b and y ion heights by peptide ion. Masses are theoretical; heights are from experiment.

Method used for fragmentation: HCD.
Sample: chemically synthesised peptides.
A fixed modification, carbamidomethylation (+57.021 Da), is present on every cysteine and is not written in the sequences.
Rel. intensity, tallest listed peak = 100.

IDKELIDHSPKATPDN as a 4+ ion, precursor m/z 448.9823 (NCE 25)
(133.061, 61.0) (y1)
(229.118, 10.0) (b2)
(248.088, 2.0) (y2)
(345.140, 3.0) (y3)
(351.185, 3.0) (b9^3+)
(357.213, 2.0) (b3)
(414.229, 1.0) (b7^2+)
(449.914, 21.0) (b12^3+)
(482.759, 11.0) (b8^2+)
(483.596, 20.0) (b13^3+)
(486.256, 6.0) (b4)
(515.947, 6.0) (b14^3+)
(522.270, 2.0) (y14^3+)
(526.275, 11.0) (b9^2+)
(541.249, 2.0) (y10^2+)
(554.290, 100.0) (b15^3+)
(560.613, 3.0) (y15^3+)
(599.340, 5.0) (b5)
(638.848, 2.0) (b11^2+)
(654.333, 1.0) (y12^2+)
(674.367, 2.0) (b12^2+)
(712.424, 1.0) (b6)
(724.891, 8.0) (b13^2+)
(742.373, 1.0) (y7)
(827.451, 3.0) (b7)

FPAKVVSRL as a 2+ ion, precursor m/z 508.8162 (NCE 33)
(132.102, 3.0) (y1)
(245.128, 22.0) (b2)
(316.166, 10.0) (b3)
(351.237, 14.0) (y6^2+)
(375.235, 6.0) (y3)
(386.756, 10.0) (y7^2+)
(435.282, 100.0) (y8^2+)
(443.269, 6.0) (b8^2+)
(444.261, 6.0) (b4)
(474.303, 30.0) (y4)
(543.329, 5.0) (b5)
(573.372, 58.0) (y5)
(642.397, 2.0) (b6)
(701.467, 43.0) (y6)
(772.504, 63.0) (y7)
(869.557, 15.0) (y8)

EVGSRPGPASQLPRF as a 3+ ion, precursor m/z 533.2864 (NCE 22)
(166.086, 4.0) (y1)
(210.124, 6.0) (y3^2+)
(229.118, 13.0) (b2)
(266.666, 5.0) (y4^2+)
(322.187, 3.0) (y2)
(330.695, 5.0) (y5^2+)
(374.211, 17.0) (y6^2+)
(419.240, 72.0) (y3)
(458.256, 8.0) (y8^2+)
(469.738, 2.0) (b10^2+)
(532.324, 37.0) (y4)
(533.767, 9.0) (b11^2+)
(535.293, 17.0) (y10^2+)
(590.309, 1.0) (b12^2+)
(613.344, 6.0) (y11^2+)
(656.860, 5.0) (y12^2+)
(660.383, 18.0) (y5)
(685.370, 100.0) (y13^2+)
(734.905, 3.0) (y14^2+)
(747.415, 19.0) (y6)
(818.452, 5.0) (y7)

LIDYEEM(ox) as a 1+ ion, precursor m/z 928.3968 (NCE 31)
(166.053, 68.0) (y1)
(227.175, 31.0) (b2)
(295.096, 49.0) (y2)
(342.202, 100.0) (b3)
(424.138, 7.0) (y3)
(505.266, 9.0) (b4)
(587.202, 12.0) (y4)
(634.308, 15.0) (b5)

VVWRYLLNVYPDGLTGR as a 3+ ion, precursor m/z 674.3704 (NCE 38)
(175.119, 15.0) (y1)
(199.144, 6.0) (b2)
(232.140, 2.0) (y2)
(333.188, 5.0) (y3)
(358.190, 14.0) (y7^2+)
(409.240, 2.0) (b6^2+)
(439.722, 1.0) (y8^2+)
(446.272, 2.0) (y4)
(503.294, 67.0) (y5)
(522.803, 2.0) (b8^2+)
(541.325, 5.0) (b4)
(618.321, 27.0) (y6)
(704.388, 5.0) (b5)
(715.373, 100.0) (y7)
(817.472, 13.0) (b6)
(878.437, 17.0) (y8)
(911.984, 4.0) (y15^2+)
(930.556, 21.0) (b7)
(977.505, 2.0) (y9)
(1044.599, 52.0) (b8)
(1091.548, 2.0) (y10)
(1143.667, 13.0) (b9)